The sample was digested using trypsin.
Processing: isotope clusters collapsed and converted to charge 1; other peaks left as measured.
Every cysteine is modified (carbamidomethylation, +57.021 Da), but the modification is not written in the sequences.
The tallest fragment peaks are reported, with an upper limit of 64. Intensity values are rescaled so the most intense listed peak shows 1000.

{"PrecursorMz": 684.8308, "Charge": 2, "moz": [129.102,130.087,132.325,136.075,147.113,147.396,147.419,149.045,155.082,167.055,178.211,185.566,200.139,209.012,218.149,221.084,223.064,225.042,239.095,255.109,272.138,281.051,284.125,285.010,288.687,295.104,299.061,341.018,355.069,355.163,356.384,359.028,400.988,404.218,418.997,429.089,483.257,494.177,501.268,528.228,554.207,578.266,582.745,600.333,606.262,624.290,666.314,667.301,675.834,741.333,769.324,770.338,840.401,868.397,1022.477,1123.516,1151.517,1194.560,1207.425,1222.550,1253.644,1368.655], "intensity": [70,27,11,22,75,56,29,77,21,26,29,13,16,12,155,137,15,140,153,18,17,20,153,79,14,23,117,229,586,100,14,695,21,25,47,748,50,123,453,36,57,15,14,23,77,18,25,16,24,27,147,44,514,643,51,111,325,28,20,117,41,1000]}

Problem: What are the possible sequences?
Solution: N(deam)RGNYYVPGEAK, probability 98%

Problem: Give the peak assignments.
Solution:
- y1, 147.113
- y2, 218.149
- y4, 404.218
- y5, 501.268
- y6, 600.333
- y11, 1253.644
- b2, 272.138
- b5, 606.262
- b6, 769.324
- b7, 868.397
- b9, 1022.477
- b10, 1151.517
- b11, 1222.550
- y1-H2O, 129.102
- y1-NH3, 130.087
- y2-H2O, 200.139
- y5-H2O, 483.257
- b2-NH3, 255.109
- a5, 578.266
- a6, 741.333
- a7, 840.401
- a10, 1123.516
- a11, 1194.560
- precursor-H2O++, 675.834
- precursor, 1368.655
- int(PGE), 284.125
- int(PGEA), 355.163
- Imm-Y, 136.075